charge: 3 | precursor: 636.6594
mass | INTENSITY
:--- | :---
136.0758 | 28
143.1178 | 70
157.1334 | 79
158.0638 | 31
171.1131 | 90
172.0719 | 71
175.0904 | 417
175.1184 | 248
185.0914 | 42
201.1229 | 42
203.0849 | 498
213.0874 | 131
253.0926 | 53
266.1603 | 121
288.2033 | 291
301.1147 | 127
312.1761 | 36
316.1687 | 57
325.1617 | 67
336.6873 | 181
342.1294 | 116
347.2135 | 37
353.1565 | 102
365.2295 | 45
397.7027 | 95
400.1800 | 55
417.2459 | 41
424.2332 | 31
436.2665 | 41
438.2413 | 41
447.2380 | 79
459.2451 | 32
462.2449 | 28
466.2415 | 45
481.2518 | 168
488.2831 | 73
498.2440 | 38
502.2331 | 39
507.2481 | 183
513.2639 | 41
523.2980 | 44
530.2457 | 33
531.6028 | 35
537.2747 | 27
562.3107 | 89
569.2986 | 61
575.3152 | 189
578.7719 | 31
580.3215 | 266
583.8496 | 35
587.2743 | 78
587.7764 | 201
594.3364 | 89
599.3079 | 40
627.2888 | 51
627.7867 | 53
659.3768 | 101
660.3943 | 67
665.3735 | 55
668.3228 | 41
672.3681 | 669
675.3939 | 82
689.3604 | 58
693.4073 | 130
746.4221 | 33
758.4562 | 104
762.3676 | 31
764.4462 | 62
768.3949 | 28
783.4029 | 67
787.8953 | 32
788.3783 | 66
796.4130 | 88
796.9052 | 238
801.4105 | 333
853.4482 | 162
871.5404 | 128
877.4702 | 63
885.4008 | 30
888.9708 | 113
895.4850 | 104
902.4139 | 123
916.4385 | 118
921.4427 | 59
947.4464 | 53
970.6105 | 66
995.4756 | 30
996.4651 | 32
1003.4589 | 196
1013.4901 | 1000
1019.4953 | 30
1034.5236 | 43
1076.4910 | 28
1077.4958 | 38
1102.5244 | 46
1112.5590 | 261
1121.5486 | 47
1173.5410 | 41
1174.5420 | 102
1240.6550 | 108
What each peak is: 175.1184 -> y_1 | 288.2033 -> y_2 | 417.2459 -> y_3 | 488.2831 -> y_4 | 575.3152 -> y_5 | 672.3681 -> y_6 | 336.6873 -> y_6^2 | 801.4105 -> y_7 | 916.4385 -> y_8 | 1013.4901 -> y_9 | 507.2481 -> y_9^2 | 1112.5590 -> y_10 | 1240.6550 -> y_11 | 689.3604 -> y_12^2 | 768.3949 -> y_14^2 | 796.9052 -> y_15^2 | 531.6028 -> y_15^3 | 853.4482 -> y_16^2 | 569.2986 -> y_16^3 | 888.9708 -> y_17^2 | 203.0849 -> b_2 | 316.1687 -> b_3 | 668.3228 -> b_7 | 796.4130 -> b_8 | 895.4850 -> b_9 | 783.4029 -> y_7-H2O | 995.4756 -> y_9-H2O | 996.4651 -> y_9-NH3 | 498.2440 -> y_9-H2O^2 | 787.8953 -> y_15-H2O^2 | 877.4702 -> b_9-H2O | 175.0904 -> a_2 | 143.1178 -> int IG-CO | 171.1131 -> int IG | 185.0914 -> int PS | 213.0874 -> int PD | 266.1603 -> int HK | 342.1294 -> int PDE | 353.1565 -> int GSAH | 365.2295 -> int HKV | 424.2332 -> int SAHK | 436.2665 -> int AHKV
Suggested sequence: MAIGSAHKVPDEPSAEIR
Match confidence: very high, 99%
Could also be: n/a
Modifications: none
Elemental formula: C81H134N24O27S
Calculated mass: 1906.9571 Da
Precursor mass error: -0.4 ppm
Matched intensity: 62%
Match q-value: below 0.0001
Protein match: Cell shape-determining protein MreB (mreB, Q0RPG7)
Position in protein: 203-220
Likely interfering peptide: NGEVLVGEVAKR, charge 2, m/z 635.86; its peaks: 172.0719 -> b_2 | 301.1147 -> b_3 | 400.1800 -> b_4 | 513.2639 -> b_5 | 758.4562 -> y_7 | 871.5404 -> y_8 | 970.6105 -> y_9

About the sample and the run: The sample analysed here came from Frankia alni ACN14a. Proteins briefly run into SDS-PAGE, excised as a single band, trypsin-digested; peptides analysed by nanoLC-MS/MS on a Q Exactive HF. Conditions of this sample: strain: ACN14a. Enzymatic digestion was performed using trypsin.